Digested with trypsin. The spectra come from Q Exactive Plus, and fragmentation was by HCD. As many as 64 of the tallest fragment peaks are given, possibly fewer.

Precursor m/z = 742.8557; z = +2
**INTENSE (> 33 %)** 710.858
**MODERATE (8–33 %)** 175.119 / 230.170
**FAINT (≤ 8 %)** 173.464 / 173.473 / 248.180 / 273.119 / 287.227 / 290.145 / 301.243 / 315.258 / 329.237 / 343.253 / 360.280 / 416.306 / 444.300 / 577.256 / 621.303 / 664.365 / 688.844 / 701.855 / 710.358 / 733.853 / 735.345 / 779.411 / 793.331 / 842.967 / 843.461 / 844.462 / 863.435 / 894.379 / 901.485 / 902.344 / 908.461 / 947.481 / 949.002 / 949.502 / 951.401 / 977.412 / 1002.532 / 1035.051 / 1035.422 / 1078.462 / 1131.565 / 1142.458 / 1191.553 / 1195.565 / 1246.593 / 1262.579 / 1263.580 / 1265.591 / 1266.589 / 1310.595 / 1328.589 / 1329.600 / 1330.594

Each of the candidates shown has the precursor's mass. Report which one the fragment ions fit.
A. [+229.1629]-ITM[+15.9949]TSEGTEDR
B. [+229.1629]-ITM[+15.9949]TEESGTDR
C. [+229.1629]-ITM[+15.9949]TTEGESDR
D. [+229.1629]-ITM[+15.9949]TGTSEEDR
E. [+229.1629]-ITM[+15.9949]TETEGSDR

A - [+229.1629]-ITM[+15.9949]TSEGTEDR. In terms of matched b and y ions, the counts are 12 for A, 9 for B, 9 for C, 9 for D and 9 for E.

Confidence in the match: high, 99%
Ions assigned: y1 175.12, whole tag 230.17, y2-NH3 273.12, y2 290.15, a1 315.26, b1 343.25, a2 416.31, b2 444.30, y5 577.26, precursor-CH4SO++ 710.86, precursor-H2O++ 733.85, b5 779.41, y7 793.33, b6-CH4SO 844.46, y8 894.38, b7-CH4SO 901.49, b6 908.46, y9-CH4SO 977.41, b8-CH4SO 1002.53, y10-CH4SO 1078.46, b9-CH4SO 1131.57, y10 1142.46, b9 1195.57, b10-CH4SO 1246.59, b10 1310.60